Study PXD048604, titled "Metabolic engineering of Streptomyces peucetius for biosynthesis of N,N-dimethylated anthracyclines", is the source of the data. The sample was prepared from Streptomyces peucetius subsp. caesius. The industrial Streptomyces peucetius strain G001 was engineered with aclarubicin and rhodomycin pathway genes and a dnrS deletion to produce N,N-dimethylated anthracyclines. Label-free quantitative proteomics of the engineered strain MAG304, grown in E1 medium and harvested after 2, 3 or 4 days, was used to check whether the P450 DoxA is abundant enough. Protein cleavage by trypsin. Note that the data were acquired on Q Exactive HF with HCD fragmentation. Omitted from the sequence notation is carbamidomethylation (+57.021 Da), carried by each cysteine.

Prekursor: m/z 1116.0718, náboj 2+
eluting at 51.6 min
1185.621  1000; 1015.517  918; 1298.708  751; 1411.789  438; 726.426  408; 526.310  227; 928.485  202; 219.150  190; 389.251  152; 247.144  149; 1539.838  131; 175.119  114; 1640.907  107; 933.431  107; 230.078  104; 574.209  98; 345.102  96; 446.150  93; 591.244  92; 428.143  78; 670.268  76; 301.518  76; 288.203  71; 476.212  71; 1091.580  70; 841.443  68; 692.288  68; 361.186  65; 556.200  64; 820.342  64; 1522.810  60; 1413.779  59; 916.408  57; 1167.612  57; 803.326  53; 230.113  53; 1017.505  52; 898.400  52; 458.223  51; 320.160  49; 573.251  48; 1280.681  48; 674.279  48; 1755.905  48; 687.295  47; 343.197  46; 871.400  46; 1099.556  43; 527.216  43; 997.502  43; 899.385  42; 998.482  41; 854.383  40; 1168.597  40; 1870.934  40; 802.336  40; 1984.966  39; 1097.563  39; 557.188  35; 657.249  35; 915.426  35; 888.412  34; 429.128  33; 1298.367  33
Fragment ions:
175.12	y1 +R
288.20	y2 +L
389.25	y3 +T
526.31	y4 +H
726.43	y6 +SI
928.49	y8 +SD
1015.52	y9 +S
1185.62	y11 +AV
1298.71	y12 +L
1411.79	y13 +L
1539.84	y14 +Q
1640.91	y15 +T
1870.93	y17 +DD
247.14	b2 +FV
361.19	b3 +N
476.21	b4 +D
591.24	b5 +D
692.29	b6 +T
820.34	b7 +Q
933.43	b8 +L
997.50	y9-H2O
998.48	y9-NH3
1097.56	y10-NH3
1167.61	y11-H2O
1168.60	y11-NH3
1522.81	y14-NH3
574.21	b5-NH3
674.28	b6-H2O
802.34	b7-H2O
803.33	b7-NH3
915.43	b8-H2O
916.41	b8-NH3
219.15	a2
230.08	int(ND)
230.11	int(TQ)
343.20	int(TQL)
345.10	int(NDD)
446.15	int(NDDT)
458.22	int(DTQL)
Proposed peptides:
1. FVNDDTQLLAVSSDSIHTLR [0.99]
PTMs: none
Formula: C96H155N27O34
Calculated monoisotopic mass: 2230.1230 Da
Error: +2.7 ppm
Intensity explained: 84%
Protein's organism: Streptomyces peucetius
Neutral mass: 2230.129 Da
Residues the ladder does not order: F1-V2, A10-V11, S13-D14, S15-I16